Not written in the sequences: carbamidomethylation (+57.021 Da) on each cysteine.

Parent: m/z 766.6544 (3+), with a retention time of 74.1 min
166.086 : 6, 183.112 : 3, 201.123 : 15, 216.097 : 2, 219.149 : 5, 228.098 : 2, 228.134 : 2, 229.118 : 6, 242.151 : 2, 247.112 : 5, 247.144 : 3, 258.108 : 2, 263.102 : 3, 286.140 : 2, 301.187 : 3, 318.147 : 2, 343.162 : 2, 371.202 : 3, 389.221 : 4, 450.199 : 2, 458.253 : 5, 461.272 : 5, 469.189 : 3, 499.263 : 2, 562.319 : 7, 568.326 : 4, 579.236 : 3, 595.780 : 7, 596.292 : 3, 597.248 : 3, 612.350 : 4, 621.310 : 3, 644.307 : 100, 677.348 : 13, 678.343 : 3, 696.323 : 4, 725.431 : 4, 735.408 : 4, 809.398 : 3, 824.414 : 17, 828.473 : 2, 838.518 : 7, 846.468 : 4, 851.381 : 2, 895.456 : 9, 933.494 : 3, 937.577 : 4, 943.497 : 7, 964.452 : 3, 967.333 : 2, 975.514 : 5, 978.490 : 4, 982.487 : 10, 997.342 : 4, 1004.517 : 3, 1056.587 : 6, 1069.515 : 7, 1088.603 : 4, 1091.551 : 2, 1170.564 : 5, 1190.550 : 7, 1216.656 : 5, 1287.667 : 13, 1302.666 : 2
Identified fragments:
| m/z | ion |
|---|---|
| 461.272 | y4 |
| 562.319 | y5 |
| 677.348 | y6 |
| 824.414 | y7 |
| 895.456 | y8 |
| 982.487 | y9 |
| 1069.515 | y10 |
| 1170.564 | y11 |
| 229.118 | b2 |
| 343.162 | b3 |
| 997.342 | b9 |
| 201.123 | a2 |
Proposed peptides:
* DLNSQADSLMTSSAFDTSQVK, carrying an iron(III) ion in place of three protons (+52.911 Da) at an undetermined site	0.90
Protein match: Spectrin alpha chain, non-erythrocytic 1 (Sptan1, P16546)
Precursor neutral mass: 2296.941 Da

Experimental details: The material is from Mus musculus. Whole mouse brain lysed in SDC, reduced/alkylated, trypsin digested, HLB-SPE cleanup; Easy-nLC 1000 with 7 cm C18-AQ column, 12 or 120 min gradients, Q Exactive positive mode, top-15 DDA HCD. Proteins were proteolysed with trypsin. Instrument used: Q Exactive. Fragmentation used: HCD.